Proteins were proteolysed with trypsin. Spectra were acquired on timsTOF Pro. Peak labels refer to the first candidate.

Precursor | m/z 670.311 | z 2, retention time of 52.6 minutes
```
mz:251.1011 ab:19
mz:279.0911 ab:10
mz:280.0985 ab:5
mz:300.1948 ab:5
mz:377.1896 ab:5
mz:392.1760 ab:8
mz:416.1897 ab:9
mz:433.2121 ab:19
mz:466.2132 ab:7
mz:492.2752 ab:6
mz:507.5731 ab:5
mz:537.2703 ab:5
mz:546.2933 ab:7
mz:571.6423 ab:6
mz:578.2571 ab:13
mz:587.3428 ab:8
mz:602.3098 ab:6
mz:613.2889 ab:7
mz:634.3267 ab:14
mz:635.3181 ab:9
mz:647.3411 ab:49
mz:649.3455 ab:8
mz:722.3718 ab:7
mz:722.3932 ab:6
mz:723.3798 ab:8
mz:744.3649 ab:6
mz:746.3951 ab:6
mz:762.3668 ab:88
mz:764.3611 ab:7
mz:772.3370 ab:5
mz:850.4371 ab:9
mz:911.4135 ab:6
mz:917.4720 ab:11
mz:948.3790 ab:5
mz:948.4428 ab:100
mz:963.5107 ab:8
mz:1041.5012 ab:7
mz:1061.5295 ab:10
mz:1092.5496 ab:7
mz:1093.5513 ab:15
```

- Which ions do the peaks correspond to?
  - 948.4428: y8+
- 762.3668: y7+
- 647.3411: y6+
- 433.2121: y4+
- 251.1011: a2+
- 578.2571: b4+
- 1061.5295: y9+
- 279.0911: b2+
- 416.1897: y4-NH3+
- 392.1760: b3+
- 466.2132: y8-NH3++
- 546.2933: y5+
- 744.3649: y7-H2O+

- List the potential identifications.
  {"DYIWN[Deamidated]TLNSGR": 0.99}

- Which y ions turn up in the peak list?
  y4, y5, y6, y7, y8 and y9.

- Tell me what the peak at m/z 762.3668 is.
  Ion y7+ is the peak at m/z 762.3668: the last 7 residues (NTLNSGR), charge 1+.

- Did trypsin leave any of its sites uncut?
  Zero missed sites.